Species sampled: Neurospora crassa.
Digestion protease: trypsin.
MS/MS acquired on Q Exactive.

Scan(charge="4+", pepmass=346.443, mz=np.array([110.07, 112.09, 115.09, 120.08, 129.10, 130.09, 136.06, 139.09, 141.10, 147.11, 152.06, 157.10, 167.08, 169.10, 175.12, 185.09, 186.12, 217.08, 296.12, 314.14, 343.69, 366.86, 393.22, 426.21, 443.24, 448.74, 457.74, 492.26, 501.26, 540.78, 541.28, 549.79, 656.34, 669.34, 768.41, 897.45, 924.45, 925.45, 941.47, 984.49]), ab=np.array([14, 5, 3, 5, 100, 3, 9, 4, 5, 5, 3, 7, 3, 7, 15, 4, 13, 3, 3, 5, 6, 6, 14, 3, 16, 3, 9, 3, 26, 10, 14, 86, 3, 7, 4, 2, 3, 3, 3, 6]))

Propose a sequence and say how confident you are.
VGKPSEVSRPGNR
Reliability: secure, 99%

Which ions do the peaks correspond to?
y1 (175.12), y4 (443.24), y6++ (343.69), y7++ (393.22), y8++ (457.74), y9++ (501.26), y10++ (549.79), y10+++ (366.86), b2 (157.10), y4-NH3 (426.21), y6-NH3 (669.34), y7-NH3 (768.41), y8-NH3 (897.45), y8-H2O++ (448.74), y9-NH3 (984.49), y9-H2O++ (492.26), y10-H2O++ (540.78), y10-NH3++ (541.28), b2-H2O (139.09), a2 (129.10), int. PS-H2O (167.08), int. PS (185.09), int. GK (186.12), int. SE (217.08), int. PSE-H2O (296.12), int. PSE (314.14), int. PSEVSR (656.34), immonium R-NH3 (112.09)

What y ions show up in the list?
y1, y4, y6, y7, y8, y9 and y10.

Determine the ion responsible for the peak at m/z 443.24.
The m/z 443.24 peak is y4, meaning the last 4 residues (PGNR), charge 1+.

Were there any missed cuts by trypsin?
Missed sites: 0.

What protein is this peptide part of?
chitin synthase (chs-5, Q7RVP6), residues 1328 to 1340.